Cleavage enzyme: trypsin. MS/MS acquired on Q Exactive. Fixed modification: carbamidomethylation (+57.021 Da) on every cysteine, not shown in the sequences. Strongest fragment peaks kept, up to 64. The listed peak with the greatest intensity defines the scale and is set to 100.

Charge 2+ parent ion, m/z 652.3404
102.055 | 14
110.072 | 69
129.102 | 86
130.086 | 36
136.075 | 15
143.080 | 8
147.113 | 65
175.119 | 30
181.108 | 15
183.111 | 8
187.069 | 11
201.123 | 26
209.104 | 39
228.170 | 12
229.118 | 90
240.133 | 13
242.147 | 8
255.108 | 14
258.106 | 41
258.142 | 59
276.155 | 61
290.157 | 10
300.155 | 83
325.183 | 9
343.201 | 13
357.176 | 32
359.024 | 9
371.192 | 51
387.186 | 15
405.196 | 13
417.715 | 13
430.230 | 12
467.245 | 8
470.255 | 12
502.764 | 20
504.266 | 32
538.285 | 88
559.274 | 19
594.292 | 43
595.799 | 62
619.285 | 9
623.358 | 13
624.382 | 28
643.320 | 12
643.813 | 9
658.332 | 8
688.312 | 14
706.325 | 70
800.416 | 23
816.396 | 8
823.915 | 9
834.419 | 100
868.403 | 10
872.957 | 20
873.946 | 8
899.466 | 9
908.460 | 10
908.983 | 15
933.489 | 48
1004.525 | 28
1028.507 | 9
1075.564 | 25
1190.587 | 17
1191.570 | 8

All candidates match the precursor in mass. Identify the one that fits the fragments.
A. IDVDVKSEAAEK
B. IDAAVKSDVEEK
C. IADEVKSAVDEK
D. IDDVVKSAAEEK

(B)
b and y ions matched: 8 for A, 21 for B, 8 for C and 10 for D.

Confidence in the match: secure
Interpreted peaks: 834.419 = y7, 229.118 = b2, 538.285 = y10++, 129.102 = y1-H2O, 300.155 = b3, 706.325 = y6, 147.113 = y1, 595.799 = y11++, 276.155 = y2, 258.142 = y2-H2O, 371.192 = b4, 933.489 = y8, 258.106 = int. DAA, 130.086 = y1-NH3, 504.266 = y4, 357.176 = int. DAAV, 1004.525 = y9, 201.123 = a2, 1075.564 = y10, 800.416 = b8, 502.764 = y9++, 1190.587 = y11, 387.186 = y3-H2O, 102.055 = Imm-E, 688.312 = y6-H2O, 405.196 = y3, 343.201 = b7++, 417.715 = y7++, 228.170 = int. VK, 430.230 = int. VKSD, 470.255 = b5, 187.069 = int. DA, 242.147 = int. AAV, 467.245 = y8++, 143.080 = int. AA